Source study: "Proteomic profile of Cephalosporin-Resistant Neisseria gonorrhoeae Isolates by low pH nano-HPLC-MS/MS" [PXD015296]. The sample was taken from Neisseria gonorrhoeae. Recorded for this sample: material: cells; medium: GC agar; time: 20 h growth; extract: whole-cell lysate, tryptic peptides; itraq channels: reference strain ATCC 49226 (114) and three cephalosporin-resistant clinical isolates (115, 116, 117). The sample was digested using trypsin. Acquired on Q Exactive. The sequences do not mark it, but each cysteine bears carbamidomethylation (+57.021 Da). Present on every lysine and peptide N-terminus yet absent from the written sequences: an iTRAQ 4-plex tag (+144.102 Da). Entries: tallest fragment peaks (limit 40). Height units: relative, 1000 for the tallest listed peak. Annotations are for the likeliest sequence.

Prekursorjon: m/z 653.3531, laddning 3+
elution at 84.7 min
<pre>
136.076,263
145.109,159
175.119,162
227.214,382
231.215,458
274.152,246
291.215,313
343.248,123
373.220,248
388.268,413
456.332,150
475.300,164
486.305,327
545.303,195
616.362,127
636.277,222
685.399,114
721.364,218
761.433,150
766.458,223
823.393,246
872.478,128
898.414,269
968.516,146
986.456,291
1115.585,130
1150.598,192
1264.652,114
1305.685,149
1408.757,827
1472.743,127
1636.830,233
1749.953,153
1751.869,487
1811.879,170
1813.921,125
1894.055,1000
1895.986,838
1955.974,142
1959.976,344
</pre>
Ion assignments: 291.215: y1, 388.268: y2, 475.300: y3, 968.516: y8, 1115.585: y9, 274.152: b1, 373.220: b2, 486.305: b3, 1408.757: y12-CH4SO, 145.109: tag ion
Top hit: EVLPM(+15.99)LFSDGVISPK with a sodium ion in place of a proton (+21.982 Da) (unlocalised)
Estimated confidence: 90%
Observed mass: 1957.037 Da